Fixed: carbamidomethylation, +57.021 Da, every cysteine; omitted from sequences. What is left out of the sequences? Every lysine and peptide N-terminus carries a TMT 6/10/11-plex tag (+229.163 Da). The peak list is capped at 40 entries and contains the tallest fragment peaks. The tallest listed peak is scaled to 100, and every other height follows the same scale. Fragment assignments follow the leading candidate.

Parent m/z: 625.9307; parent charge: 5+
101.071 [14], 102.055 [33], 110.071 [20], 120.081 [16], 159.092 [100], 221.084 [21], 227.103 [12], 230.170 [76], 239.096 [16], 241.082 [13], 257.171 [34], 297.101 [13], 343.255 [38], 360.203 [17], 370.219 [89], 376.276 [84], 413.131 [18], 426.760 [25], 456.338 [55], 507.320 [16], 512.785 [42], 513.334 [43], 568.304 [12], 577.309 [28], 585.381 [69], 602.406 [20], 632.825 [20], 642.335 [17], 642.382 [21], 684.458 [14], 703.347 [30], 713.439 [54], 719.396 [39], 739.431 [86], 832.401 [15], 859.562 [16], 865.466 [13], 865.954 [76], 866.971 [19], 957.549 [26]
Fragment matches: {"376.276": "y1", "513.334": "y2", "257.171": "y2^2", "642.382": "y3", "739.431": "y4", "370.219": "y4^2", "426.760": "y5^2", "512.785": "y7^2", "577.309": "y8^2", "343.255": "b1", "456.338": "b2", "585.381": "b3", "713.439": "b4", "865.954": "b10^2", "568.304": "y8-H2O^2", "632.825": "y9-H2O^2", "227.103": "int PE", "703.347": "int KDDD", "101.071": "immonium Q", "102.055": "immonium E", "110.071": "immonium H", "159.092": "immonium W", "230.170": "cleaved tag"}
Peptide: LLEQWEKDDDIEEGDLPEHK (prob. 0.99)
Mods: only the fixed ones
Chemical formula: C130[13C]12H220N29[15N]3O46
Calculated mass: 3124.6173 Da
Error: -0.1 ppm
Matched intensity: 77%
Bond coverage: 12 of 19
Protein's organism: Rattus norvegicus
Observed mass: 3124.617 Da
Residues the ladder does not order: W5-D10, I11-E12, G14-D15

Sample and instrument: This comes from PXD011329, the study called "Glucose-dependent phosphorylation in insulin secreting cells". The biological source of the sample is Rattus norvegicus. Conditions of this sample: strain: INS-1E; material: cell lysate; medium: Krebs-Ringer bicarbonate HEPES buffer; multiplexed conditions: high glucose 16.7 mM and low glucose 2.5 mM at 5, 30 and 60 min. The digestion used trypsin. The instrument was LTQ Orbitrap Elite.